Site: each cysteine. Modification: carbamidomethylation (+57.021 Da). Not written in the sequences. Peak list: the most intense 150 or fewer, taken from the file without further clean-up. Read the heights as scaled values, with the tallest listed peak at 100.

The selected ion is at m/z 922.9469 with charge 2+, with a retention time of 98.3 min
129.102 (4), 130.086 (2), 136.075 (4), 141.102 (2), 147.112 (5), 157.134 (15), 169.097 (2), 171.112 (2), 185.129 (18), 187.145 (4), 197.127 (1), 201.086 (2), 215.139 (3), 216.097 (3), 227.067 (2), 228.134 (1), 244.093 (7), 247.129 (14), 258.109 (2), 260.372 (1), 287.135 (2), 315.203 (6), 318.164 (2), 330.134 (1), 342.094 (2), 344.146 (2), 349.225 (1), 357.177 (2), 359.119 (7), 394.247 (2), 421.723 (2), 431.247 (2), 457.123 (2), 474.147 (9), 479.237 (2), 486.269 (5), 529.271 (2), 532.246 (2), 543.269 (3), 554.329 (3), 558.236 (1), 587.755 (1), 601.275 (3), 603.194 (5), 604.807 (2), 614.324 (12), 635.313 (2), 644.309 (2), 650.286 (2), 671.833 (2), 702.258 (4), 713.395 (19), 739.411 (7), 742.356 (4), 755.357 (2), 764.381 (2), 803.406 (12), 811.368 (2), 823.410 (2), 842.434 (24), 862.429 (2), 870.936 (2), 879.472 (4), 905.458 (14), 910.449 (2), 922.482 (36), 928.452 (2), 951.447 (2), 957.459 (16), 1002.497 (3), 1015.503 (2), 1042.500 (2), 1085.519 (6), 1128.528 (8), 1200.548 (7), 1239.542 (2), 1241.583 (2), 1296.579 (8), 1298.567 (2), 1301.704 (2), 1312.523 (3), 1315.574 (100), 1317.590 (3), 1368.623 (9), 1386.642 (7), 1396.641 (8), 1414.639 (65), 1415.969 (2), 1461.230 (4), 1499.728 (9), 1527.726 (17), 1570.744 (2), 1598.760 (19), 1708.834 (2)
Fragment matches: b11 (1315.574); b12 (1414.639); b7 (842.434); b6 (713.395); b14 (1598.760); internal-IA (185.129); b13 (1527.726); b8 (957.459); internal-IA-CO (157.134); y2 (247.129); b5 (614.324); internal-DQDD (474.147); a13 (1499.728); b12-H2O (1396.641); b10 (1200.548); internal-DQD (359.119); internal-DQ (244.093); a12 (1386.642); b9 (1085.519); b4 (486.269); y7-H2O (742.356); b9++ (543.269); internal-DQ-CO (216.097); b8++ (479.237); y4 (431.247); internal-VED (344.146); y3 (318.164); b13-H2O++ (755.357); internal-EQV (357.177); internal-EQ (258.109); internal-QV (228.134)
Ranked matches: {"SRLEQVEDQDDVIALD": "very strong"}
Modifications: none
Molecular formula: C76H125N21O32
Calculated monoisotopic mass: 1843.8800 Da
Precursor error: -0.4 ppm
Share of listed intensity explained: 64%
Bonds covered: 11 of 15
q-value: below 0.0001
Protein match: SUMO-activating enzyme subunit 2 (Uba2, B1WC32)
Residues: 624-639
Organism: Rattus norvegicus

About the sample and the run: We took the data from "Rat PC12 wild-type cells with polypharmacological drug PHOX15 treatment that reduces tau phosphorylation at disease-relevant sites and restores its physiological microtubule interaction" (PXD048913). The sample comes from Rattus norvegicus. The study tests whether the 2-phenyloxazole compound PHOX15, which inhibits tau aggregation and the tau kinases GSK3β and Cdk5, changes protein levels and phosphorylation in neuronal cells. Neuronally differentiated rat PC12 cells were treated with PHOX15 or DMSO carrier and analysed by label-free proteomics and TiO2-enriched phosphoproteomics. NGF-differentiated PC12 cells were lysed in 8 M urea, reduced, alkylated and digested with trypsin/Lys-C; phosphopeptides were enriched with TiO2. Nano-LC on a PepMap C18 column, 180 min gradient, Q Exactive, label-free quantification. Protease used: trypsin. MS used: Q Exactive.